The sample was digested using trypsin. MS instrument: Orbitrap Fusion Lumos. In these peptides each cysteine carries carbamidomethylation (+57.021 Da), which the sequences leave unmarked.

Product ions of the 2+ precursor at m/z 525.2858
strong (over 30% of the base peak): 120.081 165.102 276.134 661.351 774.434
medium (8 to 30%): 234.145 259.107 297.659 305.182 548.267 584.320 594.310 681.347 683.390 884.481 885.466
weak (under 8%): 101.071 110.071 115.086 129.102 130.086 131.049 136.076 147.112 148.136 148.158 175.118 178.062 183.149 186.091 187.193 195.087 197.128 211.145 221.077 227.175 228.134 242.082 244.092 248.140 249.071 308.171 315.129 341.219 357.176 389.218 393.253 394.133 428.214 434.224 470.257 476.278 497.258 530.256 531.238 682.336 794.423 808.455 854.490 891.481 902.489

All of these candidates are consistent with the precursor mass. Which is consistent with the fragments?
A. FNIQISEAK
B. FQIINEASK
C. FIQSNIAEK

B, FQIINEASK. Ion types: b and y; matched: 3 for A, 10 for B and 4 for C.

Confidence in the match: near certain, 99%
Fragment annotation: 101.07 imm(Q), 120.08 imm(F), 129.10 y1-18, 130.09 y1-17, 147.11 y1, 227.18 internal-II, 228.13 internal-IN, 234.15 y2, 244.09 internal-NE, 248.14 a2, 259.11 b2-17, 276.13 b2, 305.18 y3, 315.13 internal-NEA, 341.22 internal-IIN, 357.18 internal-INE, 389.22 b3, 428.21 internal-INEA, 434.22 y4, 470.26 internal-IINE, 530.26 y5-18, 531.24 y5-17, 548.27 y5, 661.35 y6, 774.43 y7, 884.48 y8-18, 885.47 y8-17, 902.49 y8